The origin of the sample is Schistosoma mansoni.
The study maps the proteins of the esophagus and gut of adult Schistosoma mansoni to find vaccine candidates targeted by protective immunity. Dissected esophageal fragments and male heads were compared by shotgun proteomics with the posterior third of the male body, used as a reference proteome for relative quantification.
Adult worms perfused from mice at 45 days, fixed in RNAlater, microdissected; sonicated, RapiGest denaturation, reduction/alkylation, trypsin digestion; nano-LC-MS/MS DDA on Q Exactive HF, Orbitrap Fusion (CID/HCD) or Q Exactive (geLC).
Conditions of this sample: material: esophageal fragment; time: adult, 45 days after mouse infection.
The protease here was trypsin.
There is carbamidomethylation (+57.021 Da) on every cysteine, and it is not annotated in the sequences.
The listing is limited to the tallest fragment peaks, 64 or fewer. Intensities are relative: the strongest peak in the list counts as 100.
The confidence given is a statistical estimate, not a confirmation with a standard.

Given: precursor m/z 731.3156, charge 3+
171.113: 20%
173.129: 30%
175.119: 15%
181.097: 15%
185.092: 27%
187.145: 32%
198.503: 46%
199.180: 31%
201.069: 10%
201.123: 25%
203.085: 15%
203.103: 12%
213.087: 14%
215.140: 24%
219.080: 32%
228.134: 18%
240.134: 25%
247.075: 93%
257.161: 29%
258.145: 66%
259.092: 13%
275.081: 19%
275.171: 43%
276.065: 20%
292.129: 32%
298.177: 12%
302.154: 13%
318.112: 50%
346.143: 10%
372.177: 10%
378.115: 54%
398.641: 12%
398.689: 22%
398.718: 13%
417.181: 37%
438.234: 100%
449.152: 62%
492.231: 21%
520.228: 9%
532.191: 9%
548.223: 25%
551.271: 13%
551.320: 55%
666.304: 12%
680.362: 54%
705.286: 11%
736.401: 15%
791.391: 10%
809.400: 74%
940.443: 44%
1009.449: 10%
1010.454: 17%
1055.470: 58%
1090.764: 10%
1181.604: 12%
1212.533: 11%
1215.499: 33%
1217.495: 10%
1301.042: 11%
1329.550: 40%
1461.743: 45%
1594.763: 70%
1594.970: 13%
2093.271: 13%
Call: MDMAVTTLNCDMEELYQK (prob. 99%)
Modified residues: only the fixed ones
Calculated mass: 2190.9305 Da
Protein match: Tr-type G domain-containing protein (A0A5K4F8X9)
Residues: 169-186
Taxon: Schistosoma mansoni
Residues whose order the peaks leave open: M1-D2, T6-L8, Q17-K18
Peak assignments:
* 438.234 = y3
* 247.075 = b2
* 809.400 = y6
* 258.145 = y2-NH3
* 449.152 = b4
* 1055.470 = y8
* 551.320 = y4
* 378.115 = b3
* 680.362 = y5
* 318.112 = internal DMA
* 940.443 = y7
* 275.171 = y2
* 1329.550 = y10
* 417.181 = internal DMAV
* 1215.499 = y9
* 292.129 = internal YQ
* 187.145 = internal TL-CO
* 219.080 = a2
* 173.129 = internal VT-CO
* 257.161 = y2-H2O
* 185.092 = internal TT-H2O
* 548.223 = b5
* 201.123 = internal VT
* 215.140 = internal TL
* 171.113 = internal AV
* 276.065 = internal CD
* 275.081 = internal NC
* 228.134 = internal LN
* 203.085 = internal MA
* 302.154 = internal MAV
* 259.092 = internal EE
* 203.103 = internal TT
* 791.391 = y6-H2O
* 372.177 = internal EEL
* 520.228 = a5